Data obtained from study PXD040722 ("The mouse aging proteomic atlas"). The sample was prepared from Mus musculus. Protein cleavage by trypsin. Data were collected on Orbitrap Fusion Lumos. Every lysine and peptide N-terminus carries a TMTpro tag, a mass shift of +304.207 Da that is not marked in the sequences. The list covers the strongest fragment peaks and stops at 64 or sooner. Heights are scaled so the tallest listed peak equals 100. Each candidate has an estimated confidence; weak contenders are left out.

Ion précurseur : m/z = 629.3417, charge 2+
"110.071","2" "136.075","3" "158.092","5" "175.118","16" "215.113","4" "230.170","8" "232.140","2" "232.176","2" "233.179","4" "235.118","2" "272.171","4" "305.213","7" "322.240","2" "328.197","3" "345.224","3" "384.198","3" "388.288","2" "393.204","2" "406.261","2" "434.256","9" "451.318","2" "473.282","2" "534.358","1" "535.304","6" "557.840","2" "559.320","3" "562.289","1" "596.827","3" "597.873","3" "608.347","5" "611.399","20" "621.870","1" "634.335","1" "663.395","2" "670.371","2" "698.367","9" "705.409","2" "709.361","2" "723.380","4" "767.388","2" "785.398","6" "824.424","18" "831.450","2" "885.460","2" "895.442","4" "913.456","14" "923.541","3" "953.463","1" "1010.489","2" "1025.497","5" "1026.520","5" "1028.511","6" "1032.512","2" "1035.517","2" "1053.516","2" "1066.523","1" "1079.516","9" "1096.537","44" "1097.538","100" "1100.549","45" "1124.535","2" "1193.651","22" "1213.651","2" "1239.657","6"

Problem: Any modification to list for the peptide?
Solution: None to report.

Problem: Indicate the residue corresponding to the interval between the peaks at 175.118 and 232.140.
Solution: For a gap of 57.022, the match is glycine (G), with residue mass 57.021.

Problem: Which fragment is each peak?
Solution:
824.424: y7
175.118: y1
913.456: b5
698.367: b3
434.256: b1
305.213: intact tag
535.304: b2
785.398: b4
158.092: y1-NH3
215.113: y2-NH3
723.380: y6
895.442: b5-H2O
136.075: immonium Y
328.197: y3-NH3
345.224: y3
767.388: b4-H2O
232.140: y2
406.261: a1
885.460: a5
670.371: a3
473.282: y4

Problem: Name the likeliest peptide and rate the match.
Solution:
- ETYSQLGR	very strong

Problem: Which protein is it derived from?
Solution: Myosin regulatory light chain 2, atrial isoform (Myl7, Q9QVP4), residues 59 to 66.

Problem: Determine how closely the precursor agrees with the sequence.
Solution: Calculated m/z 629.3416 implies an error of +0.2 ppm.

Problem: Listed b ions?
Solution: b1, b2, b3, b4 and b5.

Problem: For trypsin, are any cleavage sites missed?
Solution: The peptide contains none.